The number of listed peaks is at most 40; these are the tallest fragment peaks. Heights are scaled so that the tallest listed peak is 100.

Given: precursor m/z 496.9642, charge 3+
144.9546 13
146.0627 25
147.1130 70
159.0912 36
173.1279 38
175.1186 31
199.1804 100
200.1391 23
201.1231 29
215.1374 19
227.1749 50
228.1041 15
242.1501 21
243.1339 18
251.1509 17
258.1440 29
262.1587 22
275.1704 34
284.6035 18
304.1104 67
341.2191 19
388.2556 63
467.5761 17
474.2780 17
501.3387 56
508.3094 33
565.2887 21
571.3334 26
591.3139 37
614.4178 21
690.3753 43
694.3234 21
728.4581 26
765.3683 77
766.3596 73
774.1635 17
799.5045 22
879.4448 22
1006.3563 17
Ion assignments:
ion	m/z
y1	147.1130
y2	275.1704
y3	388.2556
y4	501.3387
y5	614.4178
y6	728.4581
y7	799.5045
b5	591.3139
b6	690.3753
y2-NH3	258.1440
internal-NLL	341.2191
Putative peptide: YGKLEVANLLLQK
Assignment confidence: near certain
Formula: C69H117N17O19 | Monoisotopic mass: 1487.8712 Da | Precursor mass error: -0.3 ppm | Explained intensity: 32% | Bonds covered: 8 of 12 | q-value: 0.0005 | Source protein: Ankyrin 3 (ANK3, A0AAA9RXF1) | Location: 575-587 | Taxon: Bos taurus | Neutral mass: 1487.871 Da | Residues the ladder does not order: Y1-E5

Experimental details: Origin (species): Bos taurus. Sample details: material: anterior pituitary; time: 21 weeks of age. Digestion of the proteins employed trypsin. How were the spectra acquired? On Q Exactive HF, using HCD.